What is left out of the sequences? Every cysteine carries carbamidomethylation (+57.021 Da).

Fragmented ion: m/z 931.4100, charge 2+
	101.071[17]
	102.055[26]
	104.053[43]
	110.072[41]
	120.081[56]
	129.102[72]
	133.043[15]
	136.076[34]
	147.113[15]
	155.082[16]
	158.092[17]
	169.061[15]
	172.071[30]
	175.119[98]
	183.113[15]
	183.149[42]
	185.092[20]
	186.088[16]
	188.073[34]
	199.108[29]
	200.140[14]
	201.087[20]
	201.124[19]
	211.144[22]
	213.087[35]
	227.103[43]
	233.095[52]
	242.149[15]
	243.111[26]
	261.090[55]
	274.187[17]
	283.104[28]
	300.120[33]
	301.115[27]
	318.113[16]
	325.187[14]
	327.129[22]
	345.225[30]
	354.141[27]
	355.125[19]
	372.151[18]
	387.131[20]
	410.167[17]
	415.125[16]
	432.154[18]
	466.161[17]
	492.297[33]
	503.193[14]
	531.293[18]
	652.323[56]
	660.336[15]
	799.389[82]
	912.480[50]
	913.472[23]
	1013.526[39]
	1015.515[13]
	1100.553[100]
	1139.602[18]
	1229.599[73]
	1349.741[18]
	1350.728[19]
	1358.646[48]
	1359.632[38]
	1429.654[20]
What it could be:
#1 MEGNAEESTLFCFAVR picked at isotope +1 - leaning
#2 MEGN(+0.98)AEESTLFCFAVR - doubtful
A deamidated peptide is hard to tell from a heavier isotope of the unmodified one.
Protein: Clathrin heavy chain 1 (CLTC, Q00610); Precursor neutral mass: 1860.805 Da (M+1 peak)
Ion assignments, assuming the first:
	101.071[17] <unknown>
	102.055[26] <immonium E>
	104.053[43] <immonium M>
	110.072[41] <unknown>
	120.081[56] <immonium F>
	129.102[72] <unknown>
	133.043[15] <immonium C(cam)>
	136.076[34] <unknown>
	147.113[15] <unknown>
	155.082[16] <unknown>
	158.092[17] <y1-NH3>
	169.061[15] <unknown>
	172.071[30] <int(GN)>
	175.119[98] <y1>
	183.113[15] <unknown>
	183.149[42] <unknown>
	185.092[20] <unknown>
	186.088[16] <int(NA)>
	188.073[34] <unknown>
	199.108[29] <unknown>
	200.140[14] <unknown>
	201.087[20] <int(AE)>
	201.124[19] <unknown>
	211.144[22] <unknown>
	213.087[35] <unknown>
	227.103[43] <unknown>
	233.095[52] <a2>
	242.149[15] <unknown>
	243.111[26] <int(GNA)>
	261.090[55] <b2>
	274.187[17] <y2>
	283.104[28] <int(EGN-H2O)>
	300.120[33] <unknown>
	301.115[27] <int(EGN)>
	318.113[16] <b3>
	325.187[14] <unknown>
	327.129[22] <unknown>
	345.225[30] <y3>
	354.141[27] <unknown>
	355.125[19] <unknown>
	372.151[18] <int(EGNA)>
	387.131[20] <unknown>
	410.167[17] <unknown>
	415.125[16] <b4-NH3>
	432.154[18] <b4>
	466.161[17] <unknown>
	492.297[33] <y4>
	503.193[14] <b5>
	531.293[18] <unknown>
	652.323[56] <y5>
	660.336[15] <unknown>
	799.389[82] <y6>
	912.480[50] <y7>
	913.472[23] <unknown>
	1013.526[39] <y8>
	1015.515[13] <unknown>
	1100.553[100] <y9>
	1139.602[18] <unknown>
	1229.599[73] <y10>
	1349.741[18] <unknown>
	1350.728[19] <unknown>
	1358.646[48] <y11>
	1359.632[38] <unknown>
	1429.654[20] <unknown>

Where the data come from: The sample was taken from Homo sapiens. Recorded for this sample: material: peripheral blood mononuclear cells; treatment: untreated control; extract: cytoplasmic proteins; method: LC-MS/MS, Q Exactive. Protein cleavage by trypsin. These are HCD spectra.